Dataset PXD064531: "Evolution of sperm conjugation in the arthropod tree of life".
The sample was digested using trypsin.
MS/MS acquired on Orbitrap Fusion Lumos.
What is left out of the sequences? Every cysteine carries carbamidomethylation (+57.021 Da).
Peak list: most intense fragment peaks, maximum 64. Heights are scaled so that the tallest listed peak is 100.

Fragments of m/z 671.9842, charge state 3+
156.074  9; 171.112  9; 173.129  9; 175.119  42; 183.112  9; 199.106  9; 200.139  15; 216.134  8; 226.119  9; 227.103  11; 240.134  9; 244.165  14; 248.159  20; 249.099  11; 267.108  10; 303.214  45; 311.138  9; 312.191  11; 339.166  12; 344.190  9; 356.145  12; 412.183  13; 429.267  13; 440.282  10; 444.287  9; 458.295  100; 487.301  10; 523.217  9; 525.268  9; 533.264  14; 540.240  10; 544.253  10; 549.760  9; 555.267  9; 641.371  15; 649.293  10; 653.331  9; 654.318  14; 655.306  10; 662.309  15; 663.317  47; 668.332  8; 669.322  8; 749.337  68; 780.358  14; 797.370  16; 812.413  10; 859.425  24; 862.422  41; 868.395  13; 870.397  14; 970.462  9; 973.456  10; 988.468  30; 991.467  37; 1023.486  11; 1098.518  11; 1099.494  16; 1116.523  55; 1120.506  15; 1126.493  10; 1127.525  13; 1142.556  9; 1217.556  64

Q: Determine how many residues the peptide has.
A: It has 17 residues.

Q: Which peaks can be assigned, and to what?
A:
175.119	y1 +R
303.214	y2 +K
533.264	y4 +DD
662.309	y5 +E
749.337	y6 +S
862.422	y7 +L
991.467	y8 +E
1120.506	y9 +E
1217.556	y10 +P
555.267	b5
669.322	b6 +N
797.370	b7 +Q
1023.486	b9 +PE
973.456	y8-H2O
870.397	y15-NH3²⁺
240.134	b2-H2O
780.358	b7-NH3
356.145	int. PEE
412.183	int. PAEN
540.240	int. PAENQ

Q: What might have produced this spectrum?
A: [Acetyl]-SKPAENQPEELSEDDKR
Probability correct: 0.99

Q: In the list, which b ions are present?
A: b5, b6, b7 and b9.

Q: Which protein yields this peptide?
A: 26S proteasome non-ATPase regulatory subunit 2 (g.27577, A0A1B6ETC8, Cuerna arida), residues 2 to 18.